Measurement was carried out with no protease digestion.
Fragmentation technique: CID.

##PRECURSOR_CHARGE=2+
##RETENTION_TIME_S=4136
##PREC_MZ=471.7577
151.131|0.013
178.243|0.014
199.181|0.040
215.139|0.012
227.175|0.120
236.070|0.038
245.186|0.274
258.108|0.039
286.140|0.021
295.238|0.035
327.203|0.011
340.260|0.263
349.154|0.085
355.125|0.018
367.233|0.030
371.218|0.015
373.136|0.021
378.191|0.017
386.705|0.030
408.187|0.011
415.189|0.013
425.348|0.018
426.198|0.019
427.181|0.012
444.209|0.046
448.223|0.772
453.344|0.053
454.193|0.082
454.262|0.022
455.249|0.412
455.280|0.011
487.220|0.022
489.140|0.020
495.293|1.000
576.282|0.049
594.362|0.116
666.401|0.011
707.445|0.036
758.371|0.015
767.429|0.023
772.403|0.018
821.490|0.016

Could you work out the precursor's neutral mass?
941.501 Da, from (m/z − 1.00728) × 2.

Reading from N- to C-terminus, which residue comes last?
C = cysteine.

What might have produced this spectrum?
GLPVGAVINC, probability 99%

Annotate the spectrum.
* 495.29 = b6
* 448.22 = y4
* 594.36 = b7
* 349.15 = y3
* 576.28 = y6
* 236.07 = y2
* 707.45 = b8
* 367.23 = b4
* 772.40 = y8
* 821.49 = b9
* 327.20 = int VIN